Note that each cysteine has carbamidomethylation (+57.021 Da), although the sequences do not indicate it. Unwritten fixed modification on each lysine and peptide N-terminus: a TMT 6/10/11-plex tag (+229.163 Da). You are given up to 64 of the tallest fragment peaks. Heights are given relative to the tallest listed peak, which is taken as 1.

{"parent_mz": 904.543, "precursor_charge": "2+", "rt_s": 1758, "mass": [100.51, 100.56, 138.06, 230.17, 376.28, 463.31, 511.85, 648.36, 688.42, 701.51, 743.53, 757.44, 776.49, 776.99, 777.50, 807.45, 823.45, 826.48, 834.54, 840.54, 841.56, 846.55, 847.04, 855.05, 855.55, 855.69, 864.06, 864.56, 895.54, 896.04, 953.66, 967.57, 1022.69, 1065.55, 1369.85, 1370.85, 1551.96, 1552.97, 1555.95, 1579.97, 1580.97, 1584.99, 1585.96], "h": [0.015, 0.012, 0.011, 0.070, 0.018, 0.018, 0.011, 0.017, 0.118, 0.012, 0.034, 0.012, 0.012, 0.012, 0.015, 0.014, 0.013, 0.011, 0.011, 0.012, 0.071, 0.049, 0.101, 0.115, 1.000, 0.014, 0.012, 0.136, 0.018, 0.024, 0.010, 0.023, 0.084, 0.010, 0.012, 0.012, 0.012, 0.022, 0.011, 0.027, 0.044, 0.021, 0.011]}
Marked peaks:
m/z 376.28: y1
m/z 463.31: y2
m/z 688.42: y4
m/z 1065.55: y7
m/z 743.53: b2
m/z 953.66: b4
m/z 757.44: y5-H3PO4
m/z 967.57: y7-H3PO4
m/z 1022.69: b5-H3PO4
m/z 511.85: b5-H3PO4^2+
m/z 855.55: precursor-H3PO4^2+
m/z 895.54: precursor-H2O^2+
m/z 230.17: intact tag
m/z 896.04: precursor-H2O^2+ 13C
Proposed peptide: KRPLS[+79.9663]PQSK (confidence 99%)
PTMs: phosphorylation on S5
Calculated monoisotopic mass: 1807.0690 Da
Matched intensity: 63%
Backbone bonds with an ion: 5 of 8
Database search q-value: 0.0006
Protein match: Zinc finger CCCH domain-containing protein 18 (Zc3h18, Q0P678)
Protein positions: 884-892
Observed mass: 1807.071 Da
Residues the ladder does not order: K1-R2, P3-L4, P6-Q7

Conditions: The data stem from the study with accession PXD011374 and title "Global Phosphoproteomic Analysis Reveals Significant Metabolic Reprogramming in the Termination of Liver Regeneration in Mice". Organism(s): Mus musculus. Experimental condition: material: liver; extract: phosphopeptides (IMAC enrichment). Digested with trypsin. Instrument: Q Exactive Plus; fragmentation: HCD.